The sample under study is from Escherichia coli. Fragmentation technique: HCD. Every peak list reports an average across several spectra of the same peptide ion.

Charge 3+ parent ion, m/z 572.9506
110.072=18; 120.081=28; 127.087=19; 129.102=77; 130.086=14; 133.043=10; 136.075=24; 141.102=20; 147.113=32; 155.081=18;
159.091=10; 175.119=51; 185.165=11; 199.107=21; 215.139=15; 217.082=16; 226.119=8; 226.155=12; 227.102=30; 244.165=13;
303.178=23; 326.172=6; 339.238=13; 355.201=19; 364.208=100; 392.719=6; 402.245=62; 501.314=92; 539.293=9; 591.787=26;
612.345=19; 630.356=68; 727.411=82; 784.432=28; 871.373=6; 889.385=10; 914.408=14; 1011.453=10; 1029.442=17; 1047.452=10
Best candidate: KPLW(+31.99)CGDTGPEVVQR (75%); else KPLWC(+31.99)GDTGPEVVQR (25%)
Protein: GTP cyclohydrolase 1 type 2 homolog (ybgI, P0AFP6) | Location: 153-167 | Taxon: Escherichia coli
Peak annotations (top candidate): 127.087 (int(GP-CO)); 155.081 (int(GP)); 159.091 (imm W); 175.119 (y1); 199.107 (int(PE-CO)); 217.082 (int(DT)); 226.155 (b2); 227.102 (int(PE)); 303.178 (y2); 326.172 (int(PEV)); 339.238 (b3); 355.201 (y6-H2O²⁺); 364.208 (y6²⁺); 392.719 (y7²⁺); 402.245 (y3); 501.314 (y4); 539.293 (b4-H2O); 612.345 (y5-H2O); 630.356 (y5); 727.411 (y6); 784.432 (y7)